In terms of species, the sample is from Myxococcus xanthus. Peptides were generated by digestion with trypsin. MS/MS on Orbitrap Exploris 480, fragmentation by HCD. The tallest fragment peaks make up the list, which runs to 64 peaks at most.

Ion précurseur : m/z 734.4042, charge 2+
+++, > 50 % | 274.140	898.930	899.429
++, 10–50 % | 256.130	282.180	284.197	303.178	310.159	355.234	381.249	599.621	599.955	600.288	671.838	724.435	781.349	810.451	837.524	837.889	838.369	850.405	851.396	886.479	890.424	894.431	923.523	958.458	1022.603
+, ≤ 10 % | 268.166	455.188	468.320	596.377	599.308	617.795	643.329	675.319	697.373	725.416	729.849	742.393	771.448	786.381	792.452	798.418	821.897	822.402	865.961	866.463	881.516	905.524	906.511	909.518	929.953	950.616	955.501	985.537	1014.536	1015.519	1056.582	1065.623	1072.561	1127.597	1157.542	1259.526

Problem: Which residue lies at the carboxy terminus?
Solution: It is serine (S).

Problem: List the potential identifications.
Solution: ALVIAQQLLDEPAS
Reliability: near certain
Close rivals: n/a

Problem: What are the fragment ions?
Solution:
y3-H2O	256.130
y3	274.140
b3	284.197
b5	468.320
b6	596.377
b7	724.435
b8	837.524
b9	950.616
b10	1065.623

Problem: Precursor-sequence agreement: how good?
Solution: Theoretical m/z 734.4063; mass error -2.9 ppm.

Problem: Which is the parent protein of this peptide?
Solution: Response regulator homolog (frzS, O68522), residues 538 to 551 (shared; other genes: 2).